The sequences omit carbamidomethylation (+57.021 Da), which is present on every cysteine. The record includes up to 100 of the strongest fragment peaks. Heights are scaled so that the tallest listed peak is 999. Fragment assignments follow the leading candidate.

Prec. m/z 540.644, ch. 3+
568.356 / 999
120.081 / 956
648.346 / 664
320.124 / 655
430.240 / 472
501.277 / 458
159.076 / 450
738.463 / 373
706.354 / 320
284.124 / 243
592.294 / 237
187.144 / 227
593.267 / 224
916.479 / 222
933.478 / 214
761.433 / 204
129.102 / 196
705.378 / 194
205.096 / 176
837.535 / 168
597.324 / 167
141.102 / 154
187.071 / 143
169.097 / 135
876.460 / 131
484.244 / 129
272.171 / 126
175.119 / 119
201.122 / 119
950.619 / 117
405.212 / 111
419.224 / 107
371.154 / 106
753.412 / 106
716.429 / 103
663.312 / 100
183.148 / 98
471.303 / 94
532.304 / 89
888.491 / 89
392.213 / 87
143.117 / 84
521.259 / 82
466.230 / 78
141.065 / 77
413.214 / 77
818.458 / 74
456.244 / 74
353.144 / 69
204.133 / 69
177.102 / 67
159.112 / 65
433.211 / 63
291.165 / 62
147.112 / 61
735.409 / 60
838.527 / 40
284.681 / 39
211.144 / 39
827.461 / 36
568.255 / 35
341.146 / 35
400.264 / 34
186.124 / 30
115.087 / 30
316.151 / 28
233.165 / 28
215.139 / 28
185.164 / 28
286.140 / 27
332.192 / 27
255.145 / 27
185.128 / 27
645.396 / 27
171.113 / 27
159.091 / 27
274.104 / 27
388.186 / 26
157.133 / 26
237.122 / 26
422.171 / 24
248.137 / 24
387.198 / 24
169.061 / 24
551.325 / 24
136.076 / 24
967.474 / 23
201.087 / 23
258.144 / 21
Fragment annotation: 175.119 is y1+ +R, 272.171 is y2+ +P, 400.264 is y3+ +K, 471.303 is y4+ +A, 568.356 is y5+ +P, 284.681 is y5++, 738.463 is y7+ +GI, 837.535 is y8+ +V, 950.619 is y9+ +L, 187.071 is b2+ +DA, 284.124 is b3+ +P, 255.145 is y2-NH3+, 551.325 is y5-NH3+, 169.061 is b2-H2O+, 159.076 is a2+, 274.104 is int ADS, 316.151 is int DSI, 371.154 is int PADS, 597.324 is int PADSIL
ID: DAPADSILVGIPAKPR
Match confidence: 99%
Chemical formula: C72H122N20O22
Monoisotopic mass: 1618.9043 Da
Bond coverage: 10 of 15
Measured neutral mass: 1618.910 Da
Looks chimeric with: SFRSDLPLLAETSGK [z=3] - 147.112 is y1+, 204.133 is y2+, 291.165 is y3+, 392.213 is y4+, 521.259 is y5+, 592.294 is y6+, 593.267 is b5+, 705.378 is y7+, 706.354 is b6+, 818.458 is y8+

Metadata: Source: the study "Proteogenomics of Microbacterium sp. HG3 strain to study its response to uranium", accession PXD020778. Species sampled: Microbacterium sp. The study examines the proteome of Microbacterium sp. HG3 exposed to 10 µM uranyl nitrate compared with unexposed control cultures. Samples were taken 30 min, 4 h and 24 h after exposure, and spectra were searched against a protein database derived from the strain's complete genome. Conditions of this sample: strain: HG3. The enzyme used for digestion was trypsin. Source instrument: Q Exactive HF.